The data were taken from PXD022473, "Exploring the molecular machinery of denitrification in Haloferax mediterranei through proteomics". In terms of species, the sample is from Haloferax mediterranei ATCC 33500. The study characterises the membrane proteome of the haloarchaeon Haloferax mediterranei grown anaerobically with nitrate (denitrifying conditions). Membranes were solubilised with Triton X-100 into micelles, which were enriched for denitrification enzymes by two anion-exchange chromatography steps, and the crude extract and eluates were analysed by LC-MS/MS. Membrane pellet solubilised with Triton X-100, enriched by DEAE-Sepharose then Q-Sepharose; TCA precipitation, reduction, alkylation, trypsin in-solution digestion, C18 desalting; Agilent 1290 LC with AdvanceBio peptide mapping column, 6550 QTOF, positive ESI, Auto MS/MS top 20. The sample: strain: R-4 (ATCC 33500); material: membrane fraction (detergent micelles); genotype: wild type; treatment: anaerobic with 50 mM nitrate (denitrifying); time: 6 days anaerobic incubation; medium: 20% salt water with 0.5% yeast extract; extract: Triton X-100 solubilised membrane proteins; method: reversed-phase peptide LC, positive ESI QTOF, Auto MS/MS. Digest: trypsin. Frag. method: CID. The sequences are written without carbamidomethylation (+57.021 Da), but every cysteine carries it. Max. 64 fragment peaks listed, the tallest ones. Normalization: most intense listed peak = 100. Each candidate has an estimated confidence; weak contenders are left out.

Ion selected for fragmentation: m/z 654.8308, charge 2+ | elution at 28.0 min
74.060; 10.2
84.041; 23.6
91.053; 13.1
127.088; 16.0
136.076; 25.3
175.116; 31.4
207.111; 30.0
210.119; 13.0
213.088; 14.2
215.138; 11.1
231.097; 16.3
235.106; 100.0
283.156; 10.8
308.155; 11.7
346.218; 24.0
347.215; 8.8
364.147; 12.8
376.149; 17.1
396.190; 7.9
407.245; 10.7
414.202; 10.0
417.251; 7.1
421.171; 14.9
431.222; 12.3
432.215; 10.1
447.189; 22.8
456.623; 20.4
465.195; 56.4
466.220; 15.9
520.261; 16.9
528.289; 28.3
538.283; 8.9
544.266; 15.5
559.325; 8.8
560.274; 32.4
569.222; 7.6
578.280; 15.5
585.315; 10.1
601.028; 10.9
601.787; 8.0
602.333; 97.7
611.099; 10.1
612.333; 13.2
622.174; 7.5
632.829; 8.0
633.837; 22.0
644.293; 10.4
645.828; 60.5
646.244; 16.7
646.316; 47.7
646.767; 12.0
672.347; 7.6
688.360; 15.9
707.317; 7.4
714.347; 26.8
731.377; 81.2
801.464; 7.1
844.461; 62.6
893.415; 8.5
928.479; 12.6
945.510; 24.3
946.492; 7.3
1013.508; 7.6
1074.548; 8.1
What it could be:
1. AYETIEGQAK(+43.01)R: fairly high, 90%
Theoretical neutral mass: 1307.6470 Da | Share of listed intensity explained: 66% | Source protein: HEAT repeat domain-containing protein (HFX_1018, I3R3C6) | Organism: Haloferax mediterranei | Order taken from the database: A1-Y2, G7-Q8
Peak annotations:
74.060  imm. T
136.076  imm. Y
175.116  y1+
207.111  a2+
213.088  internal ET-H2O
215.138  internal TI
231.097  internal ET
235.106  b2+
346.218  y2+
364.147  b3+
417.251  y3+
447.189  b4-H2O+
465.195  b4+
528.289  y4-NH3+
560.274  b5-H2O+
578.280  b5+
585.315  y5-NH3+
602.333  y5+
645.828  parent-H2O++
646.316  parent-NH3++
707.317  b6+
714.347  y6-NH3+
731.377  y6+
844.461  y7+
928.479  y8-NH3+
945.510  y8+
1074.548  y9+